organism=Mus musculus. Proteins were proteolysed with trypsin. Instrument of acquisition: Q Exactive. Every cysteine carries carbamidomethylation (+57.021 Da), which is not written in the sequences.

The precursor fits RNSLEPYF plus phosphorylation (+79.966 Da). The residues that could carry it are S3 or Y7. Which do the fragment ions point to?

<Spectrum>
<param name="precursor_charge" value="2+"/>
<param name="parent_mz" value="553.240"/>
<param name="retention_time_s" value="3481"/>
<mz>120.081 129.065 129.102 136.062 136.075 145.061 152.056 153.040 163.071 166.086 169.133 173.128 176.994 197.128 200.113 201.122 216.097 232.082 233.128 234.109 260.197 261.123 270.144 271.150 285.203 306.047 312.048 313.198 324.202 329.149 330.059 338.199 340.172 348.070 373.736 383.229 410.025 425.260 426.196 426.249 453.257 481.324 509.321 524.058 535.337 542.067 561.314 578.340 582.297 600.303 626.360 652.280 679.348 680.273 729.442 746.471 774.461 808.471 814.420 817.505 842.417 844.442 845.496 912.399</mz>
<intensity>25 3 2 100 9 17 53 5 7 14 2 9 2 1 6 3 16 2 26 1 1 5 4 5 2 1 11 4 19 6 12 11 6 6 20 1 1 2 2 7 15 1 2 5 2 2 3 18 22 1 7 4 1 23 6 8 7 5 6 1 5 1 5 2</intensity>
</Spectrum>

The modified site is S3, giving RNS(ph)LEPYF. There is a fit between y(2)+ at 329.149, y(3)+ at 426.196 and b(5)+ at 680.273 and S3, and none between y(2)+ at 329.149, y(3)+ at 426.196 and b(5)+ at 680.273 and Y7.

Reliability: near certain
Fragment ions: 120.08 is Imm-F | 136.08 is Imm-Y | 166.09 is y(1)+ | 271.15 is b(2)+ | 329.15 is y(2)+ | 340.17 is b(3)-H3PO4+ | 426.20 is y(3)+ | 453.26 is b(4)-H3PO4+ | 582.30 is b(5)-H3PO4+ | 652.28 is a(5)+ | 679.35 is b(6)-H3PO4+ | 680.27 is b(5)+ | 842.42 is b(7)-H3PO4+